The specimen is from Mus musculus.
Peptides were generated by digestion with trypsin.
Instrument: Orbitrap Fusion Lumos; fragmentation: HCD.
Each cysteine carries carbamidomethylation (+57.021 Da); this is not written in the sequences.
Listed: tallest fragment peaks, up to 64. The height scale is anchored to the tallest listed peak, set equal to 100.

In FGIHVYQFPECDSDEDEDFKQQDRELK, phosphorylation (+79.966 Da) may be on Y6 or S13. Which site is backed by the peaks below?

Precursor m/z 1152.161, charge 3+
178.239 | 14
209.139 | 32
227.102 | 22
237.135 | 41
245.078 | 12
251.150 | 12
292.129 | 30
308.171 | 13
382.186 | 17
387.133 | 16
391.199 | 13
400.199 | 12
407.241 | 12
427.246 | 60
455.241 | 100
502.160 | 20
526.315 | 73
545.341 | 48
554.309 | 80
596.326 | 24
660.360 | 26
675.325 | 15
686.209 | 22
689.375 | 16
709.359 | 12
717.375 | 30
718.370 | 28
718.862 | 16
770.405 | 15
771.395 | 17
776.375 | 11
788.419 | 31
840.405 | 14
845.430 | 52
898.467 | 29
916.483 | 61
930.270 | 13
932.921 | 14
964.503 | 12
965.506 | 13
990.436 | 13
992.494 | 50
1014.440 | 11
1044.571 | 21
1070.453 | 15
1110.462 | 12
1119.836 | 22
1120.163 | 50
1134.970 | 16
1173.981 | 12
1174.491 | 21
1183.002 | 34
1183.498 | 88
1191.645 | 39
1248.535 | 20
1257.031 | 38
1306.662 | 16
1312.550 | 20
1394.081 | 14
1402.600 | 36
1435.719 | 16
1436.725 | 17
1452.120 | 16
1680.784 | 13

The site is S13, and the peptide is written FGIHVYQFPECDS(ph)DEDEDFKQQDRELK. The fragment evidence, b6 at 717.375, b7 at 845.430 and b8 at 992.494, agrees with S13 but not with Y6.

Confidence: near certain
Peak labels:
  545.341 y4
  660.360 y5
  788.419 y6
  916.483 y7
  1044.571 y8
  1191.645 y9
  596.326 y9(2+)
  1306.662 y10
  1435.719 y11
  718.370 y11(2+)
  840.405 y13(2+)
  455.241 b4
  554.309 b5
  717.375 b6
  845.430 b7
  992.494 b8
  770.405 y6-18
  771.395 y6-17
  898.467 y7-18
  709.359 y11-18(2+)
  1183.002 y19-98(2+)
  427.246 a4
  526.315 a5
  689.375 a6
  964.503 a8
  209.139 HV-28 internal
  227.102 PE internal
  237.135 HV internal
  245.078 DE internal
  251.150 IH internal
  292.129 YQ internal
  308.171 GIH internal
  387.133 PEC internal
  391.199 VYQ internal
  400.199 HVY internal
  407.241 GIHV internal
  502.160 PECD internal
  965.506 a8 isotope
  1183.498 y19-98(2+) isotope
  1436.725 y11 isotope